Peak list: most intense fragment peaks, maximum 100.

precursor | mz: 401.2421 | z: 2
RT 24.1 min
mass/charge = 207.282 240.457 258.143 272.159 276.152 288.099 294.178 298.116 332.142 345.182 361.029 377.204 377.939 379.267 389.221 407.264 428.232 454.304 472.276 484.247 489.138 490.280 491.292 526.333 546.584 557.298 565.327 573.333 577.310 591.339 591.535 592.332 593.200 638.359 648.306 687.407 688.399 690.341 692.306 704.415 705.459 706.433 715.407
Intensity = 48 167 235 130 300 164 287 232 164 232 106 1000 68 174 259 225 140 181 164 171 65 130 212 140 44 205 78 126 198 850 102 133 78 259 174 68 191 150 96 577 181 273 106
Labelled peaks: {"y2-H2O": 258.143, "y2": 276.152, "b3-H2O": 294.178, "y3": 377.204, "b4-H2O": 407.264, "y4-H2O": 472.276, "y4": 490.280, "b5": 526.333, "y5-H2O": 573.333, "y5": 591.339, "y6": 704.415}
Best match: PLTLTEK
Match confidence: 0.98
Molecular formula: C36H64N8O12
Precursor error: +6.6 ppm
Intensity explained: 45%
Backbone bonds with an ion: 5 of 6
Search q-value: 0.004
Precursor neutral mass: 800.470 Da
Order not fixed by the main ion series: E6-K7

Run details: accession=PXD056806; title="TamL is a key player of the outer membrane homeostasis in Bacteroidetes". Source organism: Flavobacterium johnsoniae. Sample details: medium: CYE medium. Protein cleavage by trypsin. These spectra were measured on timsTOF Pro.